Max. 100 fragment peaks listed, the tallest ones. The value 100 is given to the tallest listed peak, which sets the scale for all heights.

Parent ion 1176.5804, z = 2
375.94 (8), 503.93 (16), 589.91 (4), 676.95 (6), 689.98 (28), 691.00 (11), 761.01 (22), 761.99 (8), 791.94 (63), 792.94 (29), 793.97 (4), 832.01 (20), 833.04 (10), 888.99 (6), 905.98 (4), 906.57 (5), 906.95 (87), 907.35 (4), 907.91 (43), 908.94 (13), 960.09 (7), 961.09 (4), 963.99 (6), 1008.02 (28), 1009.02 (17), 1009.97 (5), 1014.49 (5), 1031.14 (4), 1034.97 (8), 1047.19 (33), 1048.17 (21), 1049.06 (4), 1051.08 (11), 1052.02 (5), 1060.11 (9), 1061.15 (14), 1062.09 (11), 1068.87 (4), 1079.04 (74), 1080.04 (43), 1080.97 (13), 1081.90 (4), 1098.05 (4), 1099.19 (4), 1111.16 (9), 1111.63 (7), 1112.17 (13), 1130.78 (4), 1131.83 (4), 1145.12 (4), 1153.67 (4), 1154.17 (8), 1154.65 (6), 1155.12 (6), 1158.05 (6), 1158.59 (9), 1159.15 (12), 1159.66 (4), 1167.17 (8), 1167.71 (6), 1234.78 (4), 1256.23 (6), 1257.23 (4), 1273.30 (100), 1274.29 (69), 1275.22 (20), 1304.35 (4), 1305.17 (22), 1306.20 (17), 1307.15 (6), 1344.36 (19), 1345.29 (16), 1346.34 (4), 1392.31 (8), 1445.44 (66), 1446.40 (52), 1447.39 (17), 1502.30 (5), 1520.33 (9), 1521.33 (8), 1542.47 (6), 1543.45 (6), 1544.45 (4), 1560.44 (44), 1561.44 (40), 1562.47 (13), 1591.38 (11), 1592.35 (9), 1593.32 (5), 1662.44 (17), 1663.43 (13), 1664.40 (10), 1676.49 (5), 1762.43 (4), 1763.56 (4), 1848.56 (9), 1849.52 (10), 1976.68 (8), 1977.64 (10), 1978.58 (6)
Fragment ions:
  375.94 y1
  503.93 y2
  689.98 y3
  761.01 y4
  832.01 y5
  960.09 y6
  1047.19 y7
  1273.30 y9
  1344.36 y10
  1445.44 y11
  1560.44 y12
  1762.43 y14
  589.91 b3
  676.95 b4
  791.94 b5
  906.95 b6
  1008.02 b7
  1079.04 b8
  1305.17 b10
  1392.31 b11
  1520.33 b12
  1591.38 b13
  1662.44 b14
  1848.56 b15
  1256.23 y9-NH3
  1542.47 y12-H2O
  888.99 b6-H2O
  1061.15 b8-H2O
  1158.05 b9-H2O
  1502.30 b12-H2O
  1051.08 a8
  1159.15 y8-NH3 or b9-NH3
  1167.17 p-H2O^2
  691.00 y3 iso1
  761.99 y4 iso1
  792.94 b5 iso1
  833.04 y5 iso1
  961.09 y6 iso1
  1009.02 b7 iso1
  1048.17 y7 iso1
  1062.09 b8-H2O iso1
  1080.04 b8 iso1
  1257.23 y9-NH3 iso1
  1274.29 y9 iso1
  1306.20 b10 iso1
  1345.29 y10 iso1
  1446.40 y11 iso1
  1521.33 b12 iso1
  1561.44 y12 iso1
  1592.35 b13 iso1
  1663.43 b14 iso1
  1763.56 y14 iso1
  1849.52 b15 iso1
Top candidate: [TMT6plex]-LSC[Carbamidomethyl]SDDTAPESQAAWQK[TMT6plex] (confidence 99%)
Modifications: a TMT 6/10/11-plex tag on the N-terminus, carbamidomethylation on C3 and a TMT 6/10/11-plex tag on K17 | Formula: C94[13C]8H160N24[15N]2O35S | Calculated monoisotopic mass: 2351.1469 Da | Share of listed intensity explained: 77% | Protein match: Papilin (PAPLN, O95428) | Protein positions: 929-945 | Observed mass: 2351.146 Da | Order taken from the database: L1-C3, P9-E10

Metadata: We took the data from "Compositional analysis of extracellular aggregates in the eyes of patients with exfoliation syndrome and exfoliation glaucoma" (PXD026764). Sample origin: Homo sapiens. Capsules decellularized, lysed in SDS, S-trap trypsin digestion, TMT 11-plex labeling, pH 9 reversed-phase step elution by ACN percentage, then low-pH C18 nanoLC on Orbitrap Fusion with MS3 reporter detection. Experimental condition: material: lens capsule; fraction: 17% acetonitrile elution step. Digestion: trypsin. Note that the data were acquired on Orbitrap Fusion with CID fragmentation. Low-resolution MS/MS; allow 0.5 m/z on fragment masses.